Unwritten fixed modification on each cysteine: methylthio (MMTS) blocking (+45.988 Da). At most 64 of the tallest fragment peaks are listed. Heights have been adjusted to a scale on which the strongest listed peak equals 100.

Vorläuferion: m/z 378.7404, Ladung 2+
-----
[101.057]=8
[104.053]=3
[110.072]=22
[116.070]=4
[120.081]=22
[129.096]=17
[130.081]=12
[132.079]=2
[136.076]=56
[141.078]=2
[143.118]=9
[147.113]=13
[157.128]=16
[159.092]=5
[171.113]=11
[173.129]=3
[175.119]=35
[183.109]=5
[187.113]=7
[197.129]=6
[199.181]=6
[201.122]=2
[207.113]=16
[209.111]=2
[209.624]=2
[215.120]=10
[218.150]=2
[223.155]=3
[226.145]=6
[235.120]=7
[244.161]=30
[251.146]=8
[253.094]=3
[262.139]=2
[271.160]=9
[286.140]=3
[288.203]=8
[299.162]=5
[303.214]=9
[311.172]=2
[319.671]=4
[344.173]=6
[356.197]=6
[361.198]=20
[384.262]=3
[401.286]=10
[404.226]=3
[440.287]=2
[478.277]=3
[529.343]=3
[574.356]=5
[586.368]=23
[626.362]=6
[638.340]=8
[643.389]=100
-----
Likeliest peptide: LGGQLLR
Posterior probability: 99%
Elemental formula: C33H61N11O9
Monoisotopic mass: 755.4654 Da
Precursor error: +1.2 ppm
Cleavages seen: 6 of 6
Neutral mass: 755.466 Da
Order not shown by the fragments: none
Fragment ions:
| m/z | ion |
|---|---|
| 143.12 | a2 |
| 171.11 | b2 |
| 175.12 | y1 |
| 288.20 | y2 |
| 356.20 | b4 |
| 384.26 | y3-NH3 |
| 401.29 | y3 |
| 529.34 | y4 |
| 586.37 | y5 |
| 626.36 | y6-NH3 |
| 643.39 | y6 |

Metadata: Species: Gallus gallus. enzyme=trypsin. The mass spectrometer was Q Exactive.